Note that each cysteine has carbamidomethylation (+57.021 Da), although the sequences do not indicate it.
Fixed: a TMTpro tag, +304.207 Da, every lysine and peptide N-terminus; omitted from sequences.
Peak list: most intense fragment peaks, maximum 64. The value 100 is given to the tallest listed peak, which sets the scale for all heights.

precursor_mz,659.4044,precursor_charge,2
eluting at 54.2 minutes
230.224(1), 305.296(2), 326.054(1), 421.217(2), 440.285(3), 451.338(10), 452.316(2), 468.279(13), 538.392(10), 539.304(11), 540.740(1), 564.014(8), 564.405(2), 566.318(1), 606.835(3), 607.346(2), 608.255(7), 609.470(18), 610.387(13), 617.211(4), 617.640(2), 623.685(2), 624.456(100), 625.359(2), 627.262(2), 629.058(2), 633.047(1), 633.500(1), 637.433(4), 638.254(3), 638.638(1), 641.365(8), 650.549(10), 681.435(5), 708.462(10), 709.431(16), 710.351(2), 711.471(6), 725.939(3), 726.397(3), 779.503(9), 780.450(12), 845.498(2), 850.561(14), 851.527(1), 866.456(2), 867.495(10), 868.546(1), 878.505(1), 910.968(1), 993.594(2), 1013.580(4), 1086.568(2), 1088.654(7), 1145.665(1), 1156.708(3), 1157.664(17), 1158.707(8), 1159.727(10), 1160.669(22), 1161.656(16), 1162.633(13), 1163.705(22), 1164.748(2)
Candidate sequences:
* YAAVASK, 0.99
Calculated monoisotopic mass: 1316.7949 Da
Precursor mass error: -0.5 ppm
Bonds covered: 6 of 6
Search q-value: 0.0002
Neutral mass: 1316.794 Da
Order not shown by the fragments: none
Annotated peaks:
440.285 a(1)+
451.338 y(1)+
468.279 b(1)+
539.304 b(2)+
681.435 a(4)+
708.462 y(4)+
709.431 b(4)+
779.503 y(5)+
780.450 b(5)+
850.561 y(6)+
867.495 b(6)+

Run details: The sample derives from Streptomyces formicae. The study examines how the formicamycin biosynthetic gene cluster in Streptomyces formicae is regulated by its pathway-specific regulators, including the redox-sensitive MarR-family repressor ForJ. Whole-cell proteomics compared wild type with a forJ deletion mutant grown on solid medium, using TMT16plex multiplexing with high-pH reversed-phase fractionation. The sample: material: whole-cell biomass; medium: SFM agar; time: 5 days growth. The protein sample was treated with trypsin for digestion. Instrument = Orbitrap Eclipse; fragmentation = CID.